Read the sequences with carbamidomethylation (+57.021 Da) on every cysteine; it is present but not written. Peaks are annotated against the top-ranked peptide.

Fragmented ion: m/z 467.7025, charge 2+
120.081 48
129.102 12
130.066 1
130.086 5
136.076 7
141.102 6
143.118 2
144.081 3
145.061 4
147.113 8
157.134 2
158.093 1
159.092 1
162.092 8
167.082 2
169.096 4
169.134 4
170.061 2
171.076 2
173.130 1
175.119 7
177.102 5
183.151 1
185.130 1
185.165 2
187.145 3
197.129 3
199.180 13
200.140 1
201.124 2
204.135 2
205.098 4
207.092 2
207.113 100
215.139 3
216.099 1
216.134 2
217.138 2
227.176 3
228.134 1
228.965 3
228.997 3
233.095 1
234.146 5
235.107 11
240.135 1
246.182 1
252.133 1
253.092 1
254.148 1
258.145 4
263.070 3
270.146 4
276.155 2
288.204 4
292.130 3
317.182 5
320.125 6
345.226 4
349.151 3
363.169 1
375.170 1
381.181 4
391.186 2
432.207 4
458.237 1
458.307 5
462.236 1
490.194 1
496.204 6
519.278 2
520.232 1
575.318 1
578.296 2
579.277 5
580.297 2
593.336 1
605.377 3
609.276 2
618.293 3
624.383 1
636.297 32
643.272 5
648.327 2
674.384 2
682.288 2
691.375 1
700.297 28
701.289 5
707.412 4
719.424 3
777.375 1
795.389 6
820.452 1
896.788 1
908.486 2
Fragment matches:
120.081  imm. F
129.102  y1-H2O
130.086  y1-NH3
147.113  y1
177.102  internal-FG-CO
205.098  internal-FG
207.113  a2
216.134  y2-H2O
234.146  y2
235.107  b2
263.070  internal-DM(+15.99)
292.130  b3
317.182  y3-CH4SO
320.125  internal-GFD
363.169  y3-H2O
381.181  y3
432.207  y4-CH4SO
496.204  y4
579.277  y5-CH4SO
636.297  y6-CH4SO
643.272  y5
682.288  y6-H2O
700.297  y6
Putative peptide: SFGFDM(+15.99)SK (near certain)
Theoretical neutral mass: 933.3902 Da
Explained intensity: 61%

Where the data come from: Recorded for this sample: organism: Metallosphaera javensis; material: whole cells; treatment: none (host monoculture). Enzyme used for proteolysis: trypsin. Fragmentation: HCD; instrument: Orbitrap Exploris 480.